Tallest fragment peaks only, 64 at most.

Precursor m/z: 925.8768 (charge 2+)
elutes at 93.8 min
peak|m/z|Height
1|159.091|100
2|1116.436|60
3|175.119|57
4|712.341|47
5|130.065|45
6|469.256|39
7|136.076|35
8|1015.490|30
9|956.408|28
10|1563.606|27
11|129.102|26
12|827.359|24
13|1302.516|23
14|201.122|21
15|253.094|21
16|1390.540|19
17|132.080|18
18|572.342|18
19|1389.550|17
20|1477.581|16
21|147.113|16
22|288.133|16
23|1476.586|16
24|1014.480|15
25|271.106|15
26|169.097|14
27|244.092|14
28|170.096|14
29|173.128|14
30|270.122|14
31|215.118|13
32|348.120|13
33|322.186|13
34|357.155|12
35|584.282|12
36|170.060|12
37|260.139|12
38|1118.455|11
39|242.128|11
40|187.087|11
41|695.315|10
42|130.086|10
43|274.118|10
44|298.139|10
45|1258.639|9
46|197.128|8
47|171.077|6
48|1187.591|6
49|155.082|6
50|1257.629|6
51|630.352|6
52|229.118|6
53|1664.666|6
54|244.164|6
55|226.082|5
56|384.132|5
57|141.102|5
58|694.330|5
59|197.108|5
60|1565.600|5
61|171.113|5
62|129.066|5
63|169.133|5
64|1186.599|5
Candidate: WTSSSWC[Carbamidomethyl]EDQDFFR (99%)
Modified residues: carbamidomethylation on C7 | Calculated monoisotopic mass: 1849.7366 Da | Precursor mass error: +1.3 ppm | Share of listed intensity explained: 53% | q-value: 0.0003 | Order not fixed by the main ion series: none
Assignments: 175.12 y1 | 322.19 y2 | 469.26 y3 | 584.28 y4 | 712.34 y5 | 827.36 y6 | 956.41 y7 | 1116.44 y8 | 1302.52 y9 | 1389.55 y10 | 1476.59 y11 | 1563.61 y12 | 1664.67 y13 | 288.13 b2 | 694.33 y5-H2O | 695.32 y5-NH3 | 270.12 b2-H2O | 357.16 b3-H2O | 260.14 a2 | 244.09 int. DQ | 274.12 int. SW | 159.09 W immonium | 1477.58 y11 isotope

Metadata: Multi-omics study (metagenomics, metatranscriptomics, metabolomics and metaproteomics) of fecal microbiomes from people with Parkinson's disease, people with idiopathic REM sleep behaviour disorder (a prodrome of Parkinson's disease) and healthy controls. These runs are label-free metaproteomics of stool samples, aimed at functional differences of the gut microbiome between the groups. Fecal proteins reduced (DTT), alkylated (iodoacetamide), SP3 bead clean-up, trypsin digestion, two peptide elution fractions; nanoLC on Acclaim PepMap C18 coupled via TriVersa NanoMate to Q Exactive HF, full MS 350-1550 m/z at 120,000 resolution, label-free. Sample details: organism: human gut metagenome; material: feces. Cleaved with trypsin. These spectra were measured on Q Exactive HF.